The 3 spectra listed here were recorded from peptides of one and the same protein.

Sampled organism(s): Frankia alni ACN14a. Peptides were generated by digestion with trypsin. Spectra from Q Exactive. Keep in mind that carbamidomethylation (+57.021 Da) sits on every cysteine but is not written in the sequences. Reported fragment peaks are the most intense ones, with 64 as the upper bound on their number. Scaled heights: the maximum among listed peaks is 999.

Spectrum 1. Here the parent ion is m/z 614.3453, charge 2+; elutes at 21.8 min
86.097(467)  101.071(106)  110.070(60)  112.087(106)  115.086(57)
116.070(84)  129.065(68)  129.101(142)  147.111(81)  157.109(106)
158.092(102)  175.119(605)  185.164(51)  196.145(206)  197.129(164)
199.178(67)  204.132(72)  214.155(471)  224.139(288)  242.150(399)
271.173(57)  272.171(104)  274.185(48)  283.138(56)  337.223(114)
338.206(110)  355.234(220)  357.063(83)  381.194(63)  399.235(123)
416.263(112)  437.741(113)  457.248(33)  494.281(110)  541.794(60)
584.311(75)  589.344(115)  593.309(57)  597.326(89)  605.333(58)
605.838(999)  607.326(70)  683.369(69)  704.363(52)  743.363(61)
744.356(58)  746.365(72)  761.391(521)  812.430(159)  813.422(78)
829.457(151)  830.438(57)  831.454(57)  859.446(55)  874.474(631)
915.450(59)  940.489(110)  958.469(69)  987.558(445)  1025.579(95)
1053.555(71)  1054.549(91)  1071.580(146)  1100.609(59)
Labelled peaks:
mz,ion
86.097,imm(L/I)
101.071,imm(Q)
112.087,imm(R-NH3)
157.109,y1-H2O
158.092,y1-NH3
175.119,y1
271.173,y2-NH3
399.235,b3
416.263,y3
584.311,b5
605.333,precursor-H2O(2+)
605.838,precursor-NH3(2+)
812.430,b7
829.457,y7
940.489,b8
1053.555,b9
1054.549,y9-NH3
1071.580,y9
Peptide candidates:
- RLEGQVEQLR 99%
Likely interfering peptide: QLIIGDRQTGK, 2+, precursor 614.85. Ions: y1 147.111, b2 242.150, b3 355.234, y5 589.344, y7 761.391, y8 874.474, y9 987.558, b9 1025.579

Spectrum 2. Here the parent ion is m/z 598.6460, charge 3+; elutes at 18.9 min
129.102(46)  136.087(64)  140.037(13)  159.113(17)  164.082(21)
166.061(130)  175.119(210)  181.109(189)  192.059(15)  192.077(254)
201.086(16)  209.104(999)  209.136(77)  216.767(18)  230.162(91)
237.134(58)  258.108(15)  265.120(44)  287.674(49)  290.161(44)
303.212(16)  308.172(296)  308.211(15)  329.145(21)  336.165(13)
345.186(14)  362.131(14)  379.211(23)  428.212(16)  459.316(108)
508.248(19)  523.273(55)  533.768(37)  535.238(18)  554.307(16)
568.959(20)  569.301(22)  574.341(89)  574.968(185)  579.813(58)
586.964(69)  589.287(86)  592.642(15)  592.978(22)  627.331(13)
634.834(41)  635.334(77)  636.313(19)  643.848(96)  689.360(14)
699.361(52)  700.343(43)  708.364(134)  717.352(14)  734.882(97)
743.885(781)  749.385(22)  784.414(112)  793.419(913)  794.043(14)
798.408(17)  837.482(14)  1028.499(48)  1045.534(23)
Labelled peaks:
mz,ion
175.119,y1
181.109,a2
201.086,internal-AE
209.104,b2
230.162,y3(2+)
237.134,internal-HV
258.108,internal-EQ
287.674,y4(2+)
290.161,b3-H2O
308.172,b3
329.145,internal-AEQ
345.186,y5(2+)
379.211,b4
428.212,internal-VAEQ
459.316,y3
508.248,b5
523.273,y9(2+)
574.341,y4
574.968,y15(3+)
579.813,y10(2+)
592.642,precursor-H2O(3+)
592.978,precursor-NH3(3+)
634.834,y11-H2O(2+)
635.334,y11-NH3(2+)
636.313,b6
643.848,y11(2+)
689.360,y5
699.361,y12-H2O(2+)
708.364,y12(2+)
734.882,y13-H2O(2+)
743.885,y13(2+)
749.385,b7
784.414,y14-H2O(2+)
793.419,y14(2+)
1028.499,y9-NH3
1045.534,y9
Peptide candidates:
- AHVAEQLGGLEDDKRR 99%

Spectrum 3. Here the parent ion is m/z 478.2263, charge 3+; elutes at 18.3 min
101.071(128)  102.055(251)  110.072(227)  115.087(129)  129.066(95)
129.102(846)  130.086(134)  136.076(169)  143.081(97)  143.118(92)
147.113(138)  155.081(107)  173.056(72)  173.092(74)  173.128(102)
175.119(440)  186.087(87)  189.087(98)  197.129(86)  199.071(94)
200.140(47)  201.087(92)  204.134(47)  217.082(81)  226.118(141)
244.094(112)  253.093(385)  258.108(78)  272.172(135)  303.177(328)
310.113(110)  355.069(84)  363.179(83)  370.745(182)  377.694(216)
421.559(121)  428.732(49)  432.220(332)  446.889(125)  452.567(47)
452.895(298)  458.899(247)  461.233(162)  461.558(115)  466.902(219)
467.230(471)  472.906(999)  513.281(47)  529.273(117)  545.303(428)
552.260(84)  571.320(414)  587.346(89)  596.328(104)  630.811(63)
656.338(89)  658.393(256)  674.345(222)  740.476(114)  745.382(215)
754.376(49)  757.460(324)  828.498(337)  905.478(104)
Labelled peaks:
mz,ion
101.071,a2
102.055,imm(E)
129.066,b2
175.119,y1
303.177,y2
432.220,y3
545.303,y4
656.338,y5-H2O
674.345,y5
745.382,y6
Peptide candidates:
- AGSGQASEAEIEQR 99%

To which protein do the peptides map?
Cell wall synthesis protein Wag31 (FRAAL2205, Q0RNN2).

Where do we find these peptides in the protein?
AGSGQASEAEIEQR (142-155), AHVAEQLGGLEDDKRR (198-213), RLEGQVEQLR (213-222).

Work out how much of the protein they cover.
Covered residues: 39/327 (12%).